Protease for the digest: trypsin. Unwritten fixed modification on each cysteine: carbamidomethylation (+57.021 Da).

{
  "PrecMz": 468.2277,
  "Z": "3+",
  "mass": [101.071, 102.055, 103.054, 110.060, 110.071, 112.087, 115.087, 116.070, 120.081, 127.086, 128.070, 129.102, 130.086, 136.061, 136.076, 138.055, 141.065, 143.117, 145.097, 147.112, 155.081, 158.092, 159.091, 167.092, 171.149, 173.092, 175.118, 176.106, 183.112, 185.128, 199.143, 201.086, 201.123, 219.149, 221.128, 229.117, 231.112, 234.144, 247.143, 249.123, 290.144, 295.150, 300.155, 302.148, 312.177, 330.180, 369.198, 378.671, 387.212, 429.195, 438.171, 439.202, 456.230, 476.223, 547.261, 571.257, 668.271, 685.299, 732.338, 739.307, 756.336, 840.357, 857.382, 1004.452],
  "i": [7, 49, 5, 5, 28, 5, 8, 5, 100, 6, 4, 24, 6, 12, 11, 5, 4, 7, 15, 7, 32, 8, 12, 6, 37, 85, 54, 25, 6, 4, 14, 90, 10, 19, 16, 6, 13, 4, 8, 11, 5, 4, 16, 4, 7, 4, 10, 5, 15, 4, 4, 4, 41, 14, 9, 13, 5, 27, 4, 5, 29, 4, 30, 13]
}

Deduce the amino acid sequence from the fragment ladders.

Precursor m/z = 468.2277, charge = 3+, neutral mass = 1401.661 Da.

y-ion series, C-terminus onward, starting at 19.018 (water plus a proton):
y1 175.118: +156.100 = R
y2 312.177: +137.059 = H
y3 369.198: +57.021 = G
y4 456.230: +87.032 = S
y5 571.257: +115.027 = D
y6 685.299: +114.042 = N
y7 756.336: +71.037 = A
y8 857.382: +101.046 = T
y9 1004.452: +147.070 = F
From the last y ion up to MH+: 398.22 = a gap of unknown composition

b series, N-terminal residue first, counted from a proton (1.007):
b2 201.086: +200.079 = a gap that fits A + E (order open)
b3 300.155: +99.069 = V

b 300.155 plus y 1004.452 differs from the neutral mass plus two protons by 99.07 = V

Combined: <gap 200.079>VVFTANDSGHR. These steps give only the mass of each gap.

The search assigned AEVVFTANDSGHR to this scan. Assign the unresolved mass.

Gap 200.079 -> AE (200.080)
Calculated mass 1401.664 Da; observed 1401.661 Da.

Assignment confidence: almost certain
Peak labels:
Imm-F	120.081
b2	201.086
a2	173.092
y1	175.118
Imm-E	102.055
y4	456.230
internal-VV-CO	171.149
y8	857.382
y7	756.336
Imm-H	110.071
y6	685.299
internal-VF-CO	219.149
internal-FT-CO	221.128
b3	300.155
internal-VV	199.143
y9	1004.452
y5	571.257
internal-FT-H2O	231.112
internal-FT	249.123
y3	369.198
internal-EV-CO	201.123
y1-NH3	158.092
internal-VF	247.143
y2	312.177
internal-EV	229.117
y6-NH3	668.271
y7 2+	378.671
Imm-R-NH3	112.087
y7-NH3	739.307
y4-NH3	439.202
y2-NH3	295.150
y8 2+	429.195
y8-NH3	840.357